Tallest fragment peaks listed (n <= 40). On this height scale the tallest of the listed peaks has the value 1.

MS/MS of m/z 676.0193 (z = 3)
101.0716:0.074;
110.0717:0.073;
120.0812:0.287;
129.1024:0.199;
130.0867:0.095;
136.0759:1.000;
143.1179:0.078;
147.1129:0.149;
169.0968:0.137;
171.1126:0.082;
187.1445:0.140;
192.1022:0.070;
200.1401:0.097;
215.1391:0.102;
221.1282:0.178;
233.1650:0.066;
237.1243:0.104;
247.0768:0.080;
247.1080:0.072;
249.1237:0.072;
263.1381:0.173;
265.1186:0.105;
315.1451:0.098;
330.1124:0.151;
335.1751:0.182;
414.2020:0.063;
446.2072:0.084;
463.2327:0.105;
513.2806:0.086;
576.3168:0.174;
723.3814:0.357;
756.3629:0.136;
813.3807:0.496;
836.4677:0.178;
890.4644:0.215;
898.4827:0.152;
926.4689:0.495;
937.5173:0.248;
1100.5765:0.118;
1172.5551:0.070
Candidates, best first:
#1 RLNEQDGLYTLFLQGMK, probability 0.99
Explained intensity: 75% | Bond coverage: 11 of 16 | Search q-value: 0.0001 | Protein: Altronate oxidoreductase (uxaB, O34354) | Residues: 62-78 | Organism: Bacillus subtilis | Order not fixed by the main ion series: R1-E4, Q5-D6, G15-M16
What each peak is: {"101.0716": "immonium Q", "120.0812": "immonium F", "129.1024": "y1-H2O+", "130.0867": "y1-NH3+", "136.0759": "immonium Y", "143.1179": "internal GL-CO", "147.1129": "y1+", "171.1126": "internal GL", "187.1445": "internal TL-CO", "215.1391": "internal TL", "237.1243": "internal YT-CO", "247.1080": "internal YT-H2O", "265.1186": "internal YT", "335.1751": "y3+", "446.2072": "y4-NH3+", "463.2327": "y4+", "513.2806": "b4+", "576.3168": "y5+", "723.3814": "y6+", "756.3629": "b6+", "813.3807": "b7+", "836.4677": "y7+", "926.4689": "b8+", "937.5173": "y8+", "1100.5765": "y9+"}

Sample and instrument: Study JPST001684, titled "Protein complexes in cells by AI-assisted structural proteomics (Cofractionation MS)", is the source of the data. The sample was obtained from Bacillus subtilis subsp. subtilis str. 168. Sample details: strain: 168. The digestion used trypsin. Spectra from Q Exactive.